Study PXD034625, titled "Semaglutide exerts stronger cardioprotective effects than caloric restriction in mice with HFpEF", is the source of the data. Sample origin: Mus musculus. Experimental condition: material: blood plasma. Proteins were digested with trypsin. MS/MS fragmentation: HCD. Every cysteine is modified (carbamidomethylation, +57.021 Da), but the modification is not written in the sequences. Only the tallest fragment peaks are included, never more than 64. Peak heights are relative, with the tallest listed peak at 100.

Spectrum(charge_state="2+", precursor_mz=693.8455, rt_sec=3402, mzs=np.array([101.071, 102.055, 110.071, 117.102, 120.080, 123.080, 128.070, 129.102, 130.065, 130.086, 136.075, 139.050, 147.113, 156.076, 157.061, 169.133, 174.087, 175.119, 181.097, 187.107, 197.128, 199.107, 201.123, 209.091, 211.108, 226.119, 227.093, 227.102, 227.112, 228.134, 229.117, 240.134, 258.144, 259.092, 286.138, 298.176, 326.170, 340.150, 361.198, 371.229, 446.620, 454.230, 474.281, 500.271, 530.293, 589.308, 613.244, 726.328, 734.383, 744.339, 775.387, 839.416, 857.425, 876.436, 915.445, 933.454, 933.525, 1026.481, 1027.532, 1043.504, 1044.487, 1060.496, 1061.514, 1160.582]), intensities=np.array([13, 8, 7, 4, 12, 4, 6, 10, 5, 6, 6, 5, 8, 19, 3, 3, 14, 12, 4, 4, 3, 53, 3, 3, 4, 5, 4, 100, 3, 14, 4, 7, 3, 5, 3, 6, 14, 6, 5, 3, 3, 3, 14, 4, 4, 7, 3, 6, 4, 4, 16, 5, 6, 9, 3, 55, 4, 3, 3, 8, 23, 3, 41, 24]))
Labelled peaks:
  175.12 y1 +R
  361.20 y2 +W
  474.28 y3 +L
  589.31 y4 +D
  775.39 y5 +W
  876.44 y6 +T
  933.45 y7 +G
  1061.51 y8 +Q
  1160.58 y9 +V
  227.10 b2 +(+26)-EA
  326.17 b3 +V
  454.23 b4 +Q
  1026.48 b9
  915.45 y7-H2O
  1043.50 y8-H2O
  1044.49 y8-NH3
  209.09 b2-H2O
  128.07 a1
  199.11 a2
  298.18 a3
  201.12 DL-CO internal
  228.13 VQ internal
  229.12 DL internal
  101.07 Imm-Q
  102.06 Imm-E
Rank 1: (+26)-EAVQGTWDLWR
Estimated confidence: 0.85
Mods: an acetaldehyde adduct on the N-terminus
Precursor error: +2.6 ppm
Matched intensity: 68%
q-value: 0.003
Source protein: Serum amyloid A-4 protein (Saa4, P31532)
Location: 27-37
Observed mass: 1385.676 Da
Stretches of unproven order: E1-A2